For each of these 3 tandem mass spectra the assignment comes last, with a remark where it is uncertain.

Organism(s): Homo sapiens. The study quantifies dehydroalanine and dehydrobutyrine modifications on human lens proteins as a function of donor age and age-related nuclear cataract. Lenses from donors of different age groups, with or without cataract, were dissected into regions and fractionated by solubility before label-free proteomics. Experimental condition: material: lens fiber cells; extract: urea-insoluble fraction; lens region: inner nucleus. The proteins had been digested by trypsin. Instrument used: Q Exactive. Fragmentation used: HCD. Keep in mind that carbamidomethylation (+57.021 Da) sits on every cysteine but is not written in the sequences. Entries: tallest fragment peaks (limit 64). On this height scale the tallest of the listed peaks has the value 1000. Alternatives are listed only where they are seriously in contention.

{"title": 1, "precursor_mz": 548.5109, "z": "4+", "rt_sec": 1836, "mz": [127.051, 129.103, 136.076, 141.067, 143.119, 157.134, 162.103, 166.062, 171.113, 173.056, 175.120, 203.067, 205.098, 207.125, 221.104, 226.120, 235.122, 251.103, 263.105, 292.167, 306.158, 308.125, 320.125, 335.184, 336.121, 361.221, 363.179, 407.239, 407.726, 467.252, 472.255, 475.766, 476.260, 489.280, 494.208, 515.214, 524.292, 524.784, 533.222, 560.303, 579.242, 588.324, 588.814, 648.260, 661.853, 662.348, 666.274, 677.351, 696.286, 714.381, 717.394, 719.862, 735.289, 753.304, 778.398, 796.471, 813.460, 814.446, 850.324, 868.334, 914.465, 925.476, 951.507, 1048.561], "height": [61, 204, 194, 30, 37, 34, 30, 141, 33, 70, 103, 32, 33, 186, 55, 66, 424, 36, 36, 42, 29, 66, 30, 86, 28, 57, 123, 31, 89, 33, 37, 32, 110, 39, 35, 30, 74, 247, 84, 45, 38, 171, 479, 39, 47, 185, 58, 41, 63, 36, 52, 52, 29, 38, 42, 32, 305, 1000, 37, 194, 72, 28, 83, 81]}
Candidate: GDYKDSSDFGAPHPQ(+0.98)VQSVR (prob. 90%) or GDYKDSSDFGAPHPQVQ(+0.98)SVR (prob. 5%)
Mods: deamidation on Q15
Explained intensity: 70%
Cleavages seen: 15 of 19
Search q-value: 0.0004
Observed mass: 2190.014 Da
Identified fragments, assuming the first: 814.446 is y7; 588.814 is y11 2+; 235.122 is int(PH); 524.784 is y9 2+; 868.334 is b8; 136.076 is Imm-Y; 207.125 is int(PH-CO); 662.348 is y12 2+; 363.179 is int(GAPH); 476.260 is y8 2+; 175.120 is y1; 407.726 is y7 2+; 951.507 is y8; 1048.561 is y9; 173.056 is b2; 226.120 is int(GAP); 308.125 is a3; 666.274 is b6; 361.221 is y3; 719.862 is y13 2+; 717.394 is y6; 560.303 is y10 2+; 292.167 is int(YK); 648.260 is b6-H2O; 489.280 is y4; 579.242 is b5; 753.304 is b7; 850.324 is b8-H2O; 472.255 is y4-NH3; 263.105 is int(DF); 205.098 is int(FG); 467.252 is y8-H2O 2+; 203.067 is int(DS); 320.125 is int(DFG); 306.158 is int(APH); 336.121 is b3

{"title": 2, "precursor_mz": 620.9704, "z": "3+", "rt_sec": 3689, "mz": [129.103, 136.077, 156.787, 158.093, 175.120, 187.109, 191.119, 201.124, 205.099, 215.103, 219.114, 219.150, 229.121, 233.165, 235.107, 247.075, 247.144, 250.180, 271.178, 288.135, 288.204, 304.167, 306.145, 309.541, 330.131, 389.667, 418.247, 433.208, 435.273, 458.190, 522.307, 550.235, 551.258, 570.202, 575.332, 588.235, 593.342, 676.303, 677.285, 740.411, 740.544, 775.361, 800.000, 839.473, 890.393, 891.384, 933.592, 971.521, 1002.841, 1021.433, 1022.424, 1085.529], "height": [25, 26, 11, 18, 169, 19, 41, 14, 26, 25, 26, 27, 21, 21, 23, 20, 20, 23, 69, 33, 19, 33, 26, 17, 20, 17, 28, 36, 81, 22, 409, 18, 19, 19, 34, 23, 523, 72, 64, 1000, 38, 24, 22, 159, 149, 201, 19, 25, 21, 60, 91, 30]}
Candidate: FGVEQDVDMVFASFIR selected as M+1 (prob. 70%) or FGVEQ(+0.98)DVDMVFASFIR (prob. 10%) or none of these (prob. 20%)
Observed mass: 1859.889 Da (M+1 peak)
Identified fragments, assuming the first: 740.411 is y6; 593.342 is y5; 522.307 is y4; 175.120 is y1; 839.473 is y7; 890.393 is b8; 435.273 is y3; 676.303 is b6; 271.178 is y2-NH3; 1021.433 is b9; 191.119 is int(FA-CO); 433.208 is b4; 575.332 is y5-H2O; 288.135 is int(FAS-H2O); 304.167 is b3; 418.247 is y3-NH3; 219.150 is int(VF-CO); 219.114 is int(FA); 205.099 is b2; 306.145 is int(FAS); 215.103 is int(DV); 775.361 is b7; 235.107 is int(SF); 458.190 is int(QDVD); 229.121 is int(VE); 247.144 is int(VF); 247.075 is int(DM); 330.131 is int(DVD); 187.109 is int(DV-CO); 288.204 is y2; 158.093 is y1-NH3; 201.124 is int(VE-CO)

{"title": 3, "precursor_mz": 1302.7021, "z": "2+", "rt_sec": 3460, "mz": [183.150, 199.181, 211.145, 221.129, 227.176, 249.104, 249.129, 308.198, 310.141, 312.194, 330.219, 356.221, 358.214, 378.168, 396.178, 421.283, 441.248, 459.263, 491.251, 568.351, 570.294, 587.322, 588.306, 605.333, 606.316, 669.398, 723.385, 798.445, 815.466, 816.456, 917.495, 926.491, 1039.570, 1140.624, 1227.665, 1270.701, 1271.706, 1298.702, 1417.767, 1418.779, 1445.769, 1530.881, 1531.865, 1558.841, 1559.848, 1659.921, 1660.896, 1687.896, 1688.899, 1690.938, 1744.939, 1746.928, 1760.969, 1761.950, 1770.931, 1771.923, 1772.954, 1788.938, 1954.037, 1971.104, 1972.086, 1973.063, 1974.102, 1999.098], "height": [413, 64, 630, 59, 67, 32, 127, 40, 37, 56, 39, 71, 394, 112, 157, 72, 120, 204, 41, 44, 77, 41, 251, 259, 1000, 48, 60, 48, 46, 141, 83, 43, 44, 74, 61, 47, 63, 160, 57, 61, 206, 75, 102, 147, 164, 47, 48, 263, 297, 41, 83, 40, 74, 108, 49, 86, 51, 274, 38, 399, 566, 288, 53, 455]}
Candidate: PPLSQRHTFPEVQRMPSQISLR (prob. 25%) or FTLPPLVFAAYQ(+0.98)LAFRYKENSK (prob. 20%) or FTLPPLVFAAYQLAFRYKENSK selected as M+1 (prob. 10%) or none of these (prob. 45%)
Observed mass: 2603.390 Da
Identified fragments, assuming the first: 358.214 is y3-NH3; 1688.899 is y14 M+1; 1788.938 is y15; 1687.896 is y14; 816.456 is b7; 1771.923 is y15-NH3; 917.495 is b8; 1770.931 is y15-H2O; 798.445 is b7-H2O; 308.198 is b3